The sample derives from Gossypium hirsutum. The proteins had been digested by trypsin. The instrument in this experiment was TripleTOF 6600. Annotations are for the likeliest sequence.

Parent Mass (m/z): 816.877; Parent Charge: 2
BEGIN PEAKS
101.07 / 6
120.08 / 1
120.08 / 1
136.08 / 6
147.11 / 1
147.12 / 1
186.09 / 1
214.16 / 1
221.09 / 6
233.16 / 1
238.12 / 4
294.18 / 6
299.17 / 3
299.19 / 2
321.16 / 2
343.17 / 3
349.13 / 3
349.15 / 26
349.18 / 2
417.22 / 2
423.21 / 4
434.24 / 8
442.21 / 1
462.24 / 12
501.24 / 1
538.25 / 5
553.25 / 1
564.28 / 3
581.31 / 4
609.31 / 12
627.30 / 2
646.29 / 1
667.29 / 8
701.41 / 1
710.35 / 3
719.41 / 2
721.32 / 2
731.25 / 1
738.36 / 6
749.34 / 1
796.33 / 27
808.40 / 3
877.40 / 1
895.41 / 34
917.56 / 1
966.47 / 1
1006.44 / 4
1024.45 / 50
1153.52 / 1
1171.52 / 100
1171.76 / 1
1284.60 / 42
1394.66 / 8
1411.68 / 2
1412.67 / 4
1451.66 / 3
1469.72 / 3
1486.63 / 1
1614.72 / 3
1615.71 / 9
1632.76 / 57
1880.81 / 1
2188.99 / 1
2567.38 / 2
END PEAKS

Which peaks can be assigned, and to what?
y2 +FK 294.18, y4 +DE 538.25, y5 +E 667.29, y6 +E 796.33, y7 +V 895.41, y8 +E 1024.45, y9 +F 1171.52, y10 +L 1284.60, y11 +Q 1412.67, b2 +YG 221.09, b3 +Q 349.15, b4 +L 462.24, b5 +F 609.31, b6 +E 738.36, b8 +VE 966.47, b12 1486.63, y7-H2O 877.40, y8-H2O 1006.44, y9-H2O 1153.52, y11-H2O 1394.66, y12-H2O 1451.66, b6-NH3 721.32, a3 321.16, a4 434.24, a5 581.31, a6 710.35, int GQ 186.09, Imm-Y 136.08

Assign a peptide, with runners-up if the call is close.
YGQLFEVEEDEFK, 0.99